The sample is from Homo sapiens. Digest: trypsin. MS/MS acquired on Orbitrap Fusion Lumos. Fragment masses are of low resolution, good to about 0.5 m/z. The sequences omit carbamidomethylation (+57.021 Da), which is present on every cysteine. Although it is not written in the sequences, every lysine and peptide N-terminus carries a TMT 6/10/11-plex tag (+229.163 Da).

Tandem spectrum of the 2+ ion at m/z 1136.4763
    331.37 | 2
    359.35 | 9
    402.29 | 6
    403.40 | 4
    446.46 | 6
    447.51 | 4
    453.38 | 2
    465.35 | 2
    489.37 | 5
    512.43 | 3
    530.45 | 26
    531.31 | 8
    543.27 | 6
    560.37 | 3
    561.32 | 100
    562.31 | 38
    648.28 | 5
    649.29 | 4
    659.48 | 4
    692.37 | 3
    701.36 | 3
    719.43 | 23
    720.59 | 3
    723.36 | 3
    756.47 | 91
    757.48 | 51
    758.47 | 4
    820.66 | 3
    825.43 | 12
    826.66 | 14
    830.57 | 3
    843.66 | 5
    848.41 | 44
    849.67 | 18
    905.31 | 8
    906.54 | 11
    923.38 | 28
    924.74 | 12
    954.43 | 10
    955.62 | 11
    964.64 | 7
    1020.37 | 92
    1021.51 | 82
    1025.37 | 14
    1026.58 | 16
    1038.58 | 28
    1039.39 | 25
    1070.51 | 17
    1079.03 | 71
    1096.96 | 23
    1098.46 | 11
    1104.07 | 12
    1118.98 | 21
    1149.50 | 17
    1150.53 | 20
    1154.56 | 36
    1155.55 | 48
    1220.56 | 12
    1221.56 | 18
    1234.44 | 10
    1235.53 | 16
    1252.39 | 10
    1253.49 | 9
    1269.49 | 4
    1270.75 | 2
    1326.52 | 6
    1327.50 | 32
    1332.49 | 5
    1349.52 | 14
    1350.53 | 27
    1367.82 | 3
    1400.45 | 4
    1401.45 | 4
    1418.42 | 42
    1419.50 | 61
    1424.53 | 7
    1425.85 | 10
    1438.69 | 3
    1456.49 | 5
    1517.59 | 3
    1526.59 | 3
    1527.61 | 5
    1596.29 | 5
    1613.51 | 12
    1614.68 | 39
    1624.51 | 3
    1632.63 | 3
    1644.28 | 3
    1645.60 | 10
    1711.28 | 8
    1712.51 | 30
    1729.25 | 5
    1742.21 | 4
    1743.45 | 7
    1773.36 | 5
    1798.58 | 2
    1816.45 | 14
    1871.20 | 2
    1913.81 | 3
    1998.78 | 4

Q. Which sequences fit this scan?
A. {"ESDSAEGDEAES[+79.9663]PEQQVR": 0.99}

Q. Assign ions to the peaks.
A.
561.32,b3
1020.37,b8
756.47,y6
757.48,y6 13C
848.41,b6
562.31,b3 13C
1154.56,y10-H3PO4
923.38,y7
1350.53,y11-NH3
530.45,y4
719.43,b5
1149.50,b9
1235.53,y10-NH3
1349.52,b11
1220.56,b10
825.43,y7-H3PO4
1613.51,b13
954.43,y8-H3PO4
359.35,b1
531.31,y4 13C
1424.53,y12
1326.52,y12-H3PO4
402.29,y3
543.27,b3-H2O
648.28,b4
1998.78,b16
659.48,y5
1269.49,y11-H3PO4
1526.59,y14-H3PO4
1913.81,y17
701.36,b5-H2O
830.57,b6-H2O
720.59,b5 13C
512.43,y4-H2O
331.37,a1